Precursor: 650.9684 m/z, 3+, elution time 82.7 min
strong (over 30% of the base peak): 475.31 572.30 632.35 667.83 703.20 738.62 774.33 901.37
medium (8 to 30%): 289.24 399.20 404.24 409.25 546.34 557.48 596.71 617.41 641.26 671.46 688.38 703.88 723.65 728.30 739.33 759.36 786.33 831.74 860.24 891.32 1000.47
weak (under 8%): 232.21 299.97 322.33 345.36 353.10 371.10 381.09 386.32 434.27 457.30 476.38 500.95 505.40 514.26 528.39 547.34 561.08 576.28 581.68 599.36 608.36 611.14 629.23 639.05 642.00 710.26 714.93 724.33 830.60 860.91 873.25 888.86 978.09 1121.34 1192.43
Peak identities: y2 (232.21), y3 (289.24), y4 (404.24), y5 (475.31), y6 (546.34), y7 (617.41), y8 (688.38), y9 (759.36), y10 (830.60), y11 (901.37), y18 2+ (723.65), b6 (505.40), b15 2+ (596.71), b16 2+ (632.35), b17 2+ (667.83), b18 2+ (703.20), b19 2+ (738.62), b20 2+ (774.33), b21 2+ (831.74), b22 2+ (860.24), b23 2+ (888.86), y4-H2O (386.32), y5-H2O (457.30), y6-H2O (528.39), y7-H2O (599.36), y8-NH3 (671.46), y18-H2O 2+ (714.93), y5 isotope (476.38), y6 isotope (547.34)
Proposed peptide: GGYGGLGGSSDAAAAAAAAADGGR
Certainty: 0.90
PTMs: none; Formula: C78H123N27O32; Intensity explained: 68%; Bonds covered: 12 of 23; Protein: Major ampullate spidroin 3B variant 1 (MaSp3B1, A0A8X6WL15); Location: 1440-1463; Order taken from the database: G1-L6, G7-A13

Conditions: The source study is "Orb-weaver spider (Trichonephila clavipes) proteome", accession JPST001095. This sample is of Trichonephila clavipes origin. Sample details: material: dragline silk. Proteins were digested with trypsin. Tandem mass spectra were obtained on LTQ Orbitrap. MS2 resolution: low (0.5 m/z tolerance).